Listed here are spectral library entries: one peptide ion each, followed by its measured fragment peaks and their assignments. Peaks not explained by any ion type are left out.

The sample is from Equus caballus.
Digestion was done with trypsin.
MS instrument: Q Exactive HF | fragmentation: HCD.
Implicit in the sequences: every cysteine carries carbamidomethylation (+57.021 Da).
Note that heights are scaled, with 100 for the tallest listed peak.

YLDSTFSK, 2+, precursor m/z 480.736
120.081	12 [imm F]
129.102	77 [y1-H2O]
130.087	8 [y1-NH3]
136.076	100 [imm Y]
147.113	11 [y1]
201.123	4 [int(LD-CO)]
229.119	2 [int(LD)]
234.145	15 [y2]
249.160	42 [a2]
277.153	4 [b2]
381.214	11 [y3]
390.196	5 [y7-H2O++]
569.292	12 [y5]
666.307	4 [y6-H2O]
684.319	35 [y6]
797.403	14 [y7]
Probability correct: 99%